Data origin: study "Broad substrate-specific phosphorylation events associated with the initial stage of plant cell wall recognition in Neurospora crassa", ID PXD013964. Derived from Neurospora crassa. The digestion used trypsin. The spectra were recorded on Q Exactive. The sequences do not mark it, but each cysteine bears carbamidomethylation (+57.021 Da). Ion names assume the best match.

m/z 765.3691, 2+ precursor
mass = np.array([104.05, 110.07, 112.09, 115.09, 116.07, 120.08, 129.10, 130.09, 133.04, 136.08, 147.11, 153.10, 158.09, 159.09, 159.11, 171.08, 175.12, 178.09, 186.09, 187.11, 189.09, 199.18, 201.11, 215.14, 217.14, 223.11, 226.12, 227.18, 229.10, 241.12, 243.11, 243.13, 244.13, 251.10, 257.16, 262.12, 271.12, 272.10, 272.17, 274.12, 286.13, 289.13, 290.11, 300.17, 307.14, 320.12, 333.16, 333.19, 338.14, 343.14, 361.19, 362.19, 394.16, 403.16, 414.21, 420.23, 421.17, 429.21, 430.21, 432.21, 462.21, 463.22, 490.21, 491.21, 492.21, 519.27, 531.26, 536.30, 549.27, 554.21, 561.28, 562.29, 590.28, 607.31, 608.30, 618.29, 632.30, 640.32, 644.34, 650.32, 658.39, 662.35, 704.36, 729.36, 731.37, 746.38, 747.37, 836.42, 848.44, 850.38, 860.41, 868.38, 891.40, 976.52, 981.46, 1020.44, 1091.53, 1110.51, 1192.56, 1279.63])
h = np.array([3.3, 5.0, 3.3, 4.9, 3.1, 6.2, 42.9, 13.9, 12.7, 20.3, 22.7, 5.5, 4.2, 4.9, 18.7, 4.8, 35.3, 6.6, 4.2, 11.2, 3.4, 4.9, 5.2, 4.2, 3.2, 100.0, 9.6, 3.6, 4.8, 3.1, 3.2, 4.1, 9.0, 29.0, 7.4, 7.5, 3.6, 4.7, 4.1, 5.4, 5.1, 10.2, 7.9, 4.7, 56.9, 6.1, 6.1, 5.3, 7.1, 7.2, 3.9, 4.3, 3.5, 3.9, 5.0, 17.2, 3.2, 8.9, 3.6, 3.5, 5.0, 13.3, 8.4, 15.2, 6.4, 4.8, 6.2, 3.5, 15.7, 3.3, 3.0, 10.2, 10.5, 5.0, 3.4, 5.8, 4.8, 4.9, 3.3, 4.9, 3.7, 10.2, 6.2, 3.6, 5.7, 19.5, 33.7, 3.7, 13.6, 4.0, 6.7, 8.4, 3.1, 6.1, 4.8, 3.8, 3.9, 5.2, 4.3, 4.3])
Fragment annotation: 129.10 = y(1)-H2O | 130.09 = y(1)-NH3 | 133.04 = immonium C(cam) | 136.08 = immonium Y | 147.11 = y(1) | 159.09 = immonium W | 171.08 = internal ST-H2O | 189.09 = internal ST | 215.14 = internal IE-CO | 223.11 = a(2) | 243.13 = internal IE | 244.13 = internal DK | 251.10 = b(2) | 272.17 = internal WI-CO | 274.12 = internal IC | 289.13 = y(2)-H2O | 290.11 = y(2)-NH3 | 300.17 = internal WI | 307.14 = y(2) | 320.12 = b(3)-H2O | 338.14 = b(3) | 403.16 = internal EIC | 420.23 = y(3) | 421.17 = b(4)-H2O | 429.21 = internal WIE | 430.21 = internal DKW | 432.21 = internal STDK | 531.26 = y(4)-H2O | 549.27 = y(4) | 554.21 = b(5) | 640.32 = y(10)++ | 644.34 = y(5)-H2O | 662.35 = y(5) | 848.44 = y(6) | 850.38 = b(7)-H2O | 868.38 = b(7) | 976.52 = y(7) | 981.46 = b(8) | 1110.51 = b(9) | 1279.63 = y(10)
Putative peptide: SYSTDKWIEICK, 0.99
Chemical formula: C68H104N16O22S
Calculated mass: 1528.7232 Da
Cleavages seen: 9 of 11
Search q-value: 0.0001
From protein: Citrate synthase, mitochondrial (cit-1, P34085)
Residues: 456-467
Species: Neurospora crassa
Observed mass: 1528.724 Da
Residues whose order the peaks leave open: S1-Y2, T4-D5